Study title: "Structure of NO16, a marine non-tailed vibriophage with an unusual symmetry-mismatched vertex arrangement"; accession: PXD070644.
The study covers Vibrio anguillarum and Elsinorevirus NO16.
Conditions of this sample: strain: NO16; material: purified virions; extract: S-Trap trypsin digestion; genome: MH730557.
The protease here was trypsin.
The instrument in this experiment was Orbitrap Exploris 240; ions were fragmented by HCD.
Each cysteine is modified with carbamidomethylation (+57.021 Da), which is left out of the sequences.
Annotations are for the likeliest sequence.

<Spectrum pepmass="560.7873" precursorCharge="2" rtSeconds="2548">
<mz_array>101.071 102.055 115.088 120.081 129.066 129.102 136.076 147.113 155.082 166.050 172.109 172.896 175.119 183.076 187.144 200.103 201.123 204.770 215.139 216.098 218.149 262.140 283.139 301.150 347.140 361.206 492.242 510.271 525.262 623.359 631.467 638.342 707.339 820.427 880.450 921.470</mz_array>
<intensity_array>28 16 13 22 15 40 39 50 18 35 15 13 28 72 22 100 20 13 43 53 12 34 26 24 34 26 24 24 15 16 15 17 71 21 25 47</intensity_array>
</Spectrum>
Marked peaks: {"y1 +K": 147.113, "y2 +D": 262.140, "y3 +V": 361.206, "y4 +M": 492.242, "y6 +SQ": 707.339, "y7 +I": 820.427, "y8 +T": 921.470, "y9^2 +Q": 525.262, "b2 +AQ": 200.103, "b3 +T": 301.150, "y1-18": 129.102, "b2-17": 183.076, "b3-18": 283.139, "a2": 172.109, "internal TI-28": 187.144, "internal IS": 201.123, "internal TI": 215.139, "internal SQ": 216.098, "internal SQM": 347.140, "immonium Q": 101.071}
Best hit: AQTISQMVDK [99%]
Mods: none; Calculated monoisotopic mass: 1119.5594 Da; Precursor mass error: +0.6 ppm; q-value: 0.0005; Taxon: Vibrio anguillarum; Residues the ladder does not order: S5-Q6